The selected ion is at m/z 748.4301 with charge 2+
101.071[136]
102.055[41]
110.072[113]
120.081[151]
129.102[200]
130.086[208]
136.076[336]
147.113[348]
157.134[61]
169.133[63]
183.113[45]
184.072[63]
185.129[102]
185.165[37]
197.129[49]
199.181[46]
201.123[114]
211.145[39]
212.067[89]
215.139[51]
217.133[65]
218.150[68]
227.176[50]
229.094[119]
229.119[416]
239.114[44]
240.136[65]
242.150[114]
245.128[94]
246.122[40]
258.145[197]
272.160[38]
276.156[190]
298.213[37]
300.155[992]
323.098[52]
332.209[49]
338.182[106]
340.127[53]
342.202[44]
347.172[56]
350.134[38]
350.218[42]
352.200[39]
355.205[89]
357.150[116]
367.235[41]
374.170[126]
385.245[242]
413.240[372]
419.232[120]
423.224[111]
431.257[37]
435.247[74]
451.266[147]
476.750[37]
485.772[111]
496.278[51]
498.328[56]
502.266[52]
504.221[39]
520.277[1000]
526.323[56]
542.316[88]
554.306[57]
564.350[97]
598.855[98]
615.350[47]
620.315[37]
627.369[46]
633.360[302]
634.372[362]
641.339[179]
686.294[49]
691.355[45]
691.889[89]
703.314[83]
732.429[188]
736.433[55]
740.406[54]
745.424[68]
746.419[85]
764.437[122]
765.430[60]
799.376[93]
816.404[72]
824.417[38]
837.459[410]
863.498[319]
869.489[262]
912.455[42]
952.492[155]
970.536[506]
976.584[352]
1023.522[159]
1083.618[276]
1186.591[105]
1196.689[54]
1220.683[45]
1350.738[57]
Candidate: LDALITHVLPFEK (0.99)
Molecular formula: C71H114N16O19
Calculated monoisotopic mass: 1494.8446 Da
Mass error: +0.7 ppm
Share of listed intensity explained: 70%
Measured neutral mass: 1494.846 Da
Residues whose order the peaks leave open: none
Peaks accounted for: imm(E) at 102.06 | imm(H) at 110.07 | imm(F) at 120.08 | y1-18 at 129.10 | y1-17 at 130.09 | y1 at 147.11 | AL-28 internal at 157.13 | AL internal at 185.13 | IT-18 internal at 197.13 | LI-28 internal at 199.18 | a2 at 201.12 | LP internal at 211.15 | IT internal at 215.14 | PF-28 internal at 217.13 | LI internal at 227.18 | b2 at 229.12 | TH internal at 239.11 | PF internal at 245.13 | y2-18 at 258.15 | a3 at 272.16 | y2 at 276.16 | ALI internal at 298.21 | b3 at 300.16 | THV internal at 338.18 | HVL internal at 350.22 | ITH internal at 352.20 | PFE internal at 374.17 | a4 at 385.25 | b4 at 413.24 | y3 at 423.22 | y7^2 at 435.25 | ITHV internal at 451.27 | y8^2 at 485.77 | a5 at 498.33 | y4-18 at 502.27 | y4 at 520.28 | b5 at 526.32 | y9^2 at 542.32 | y10^2 at 598.86 | y5-18 at 615.35 | b6 at 627.37 | y5 at 633.36 | y11^2 at 634.37 | y12^2 at 691.89 | y6 at 732.43 | a7 at 736.43 | b7-18 at 746.42 | b7 at 764.44 | b8 at 863.50 | y7 at 869.49 | y8 at 970.54 | b9 at 976.58 | y9 at 1083.62

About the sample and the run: Sample organism: Homo sapiens. Sample conditions: method: Q Exactive, LC-MS/MS. Fragmentation type: HCD.